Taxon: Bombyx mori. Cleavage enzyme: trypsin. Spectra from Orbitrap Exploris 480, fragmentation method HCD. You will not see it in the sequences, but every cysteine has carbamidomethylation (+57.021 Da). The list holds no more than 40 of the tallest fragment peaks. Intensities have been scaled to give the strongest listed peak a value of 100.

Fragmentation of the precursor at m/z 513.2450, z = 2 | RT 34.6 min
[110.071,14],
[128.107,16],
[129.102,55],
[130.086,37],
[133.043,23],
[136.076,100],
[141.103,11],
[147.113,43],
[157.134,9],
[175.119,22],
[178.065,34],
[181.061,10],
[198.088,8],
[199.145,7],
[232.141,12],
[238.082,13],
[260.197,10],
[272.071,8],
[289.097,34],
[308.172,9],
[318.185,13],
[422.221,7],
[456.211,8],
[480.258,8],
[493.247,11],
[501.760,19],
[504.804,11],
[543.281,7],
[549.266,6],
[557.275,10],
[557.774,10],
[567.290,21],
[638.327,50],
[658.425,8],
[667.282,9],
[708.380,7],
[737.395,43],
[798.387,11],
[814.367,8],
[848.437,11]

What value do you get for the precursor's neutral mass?
1024.475 Da, where the mass equals 2 times (m/z − 1.00728).

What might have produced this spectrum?
CQVASYAAR, 0.99

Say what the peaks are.
175.119 is y1; 480.258 is y4; 567.290 is y5; 638.327 is y6; 737.395 is y7; 289.097 is b2; 272.071 is b2-NH3; 133.043 is a1; 136.076 is Imm-Y